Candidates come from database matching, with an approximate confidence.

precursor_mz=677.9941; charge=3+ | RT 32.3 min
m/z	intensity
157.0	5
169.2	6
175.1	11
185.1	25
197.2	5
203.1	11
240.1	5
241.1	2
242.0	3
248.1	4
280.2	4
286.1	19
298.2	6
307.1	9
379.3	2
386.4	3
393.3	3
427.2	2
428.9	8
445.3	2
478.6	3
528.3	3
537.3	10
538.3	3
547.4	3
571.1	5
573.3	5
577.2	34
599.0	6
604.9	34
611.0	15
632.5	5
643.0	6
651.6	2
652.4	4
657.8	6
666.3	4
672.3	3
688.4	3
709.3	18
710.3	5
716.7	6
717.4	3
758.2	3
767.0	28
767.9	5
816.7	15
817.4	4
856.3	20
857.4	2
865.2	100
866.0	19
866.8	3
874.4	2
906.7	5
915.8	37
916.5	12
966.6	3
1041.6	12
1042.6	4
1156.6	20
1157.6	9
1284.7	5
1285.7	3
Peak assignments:
a2: 175.1
b2-H2O: 185.1
b2: 203.1
y2: 248.1
b3-H2O: 286.1
y3: 379.3
y5: 537.3
y5 isotope: 538.3
a6: 573.3
y17+++: 577.2
y18-H2O+++: 604.9
y18+++: 611.0
y13++: 643.0
y6: 652.4
y7: 709.3
y7 isotope: 710.3
y15++: 767.0
y16++: 816.7
y8: 856.3
y8 isotope: 857.4
y17++: 865.2
y18++: 915.8
y11: 1041.6
y11 isotope: 1042.6
y12: 1156.6
y12 isotope: 1157.6
y13: 1284.7
y13 isotope: 1285.7
Shortlist:
1. TTTPVTFKDGGAFGDGTMTK: 99%
Modified residues: none; Cleavages seen: 13 of 19; Measured neutral mass: 2030.960 Da; Stretches of unproven order: T6-F7, G10-A12, G16-T17, T19-K20

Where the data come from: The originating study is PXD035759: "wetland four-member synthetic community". Enzyme: trypsin. Instrument: LTQ Orbitrap Elite; fragmentation: HCD. Low-resolution MS/MS; allow 0.5 m/z on fragment masses.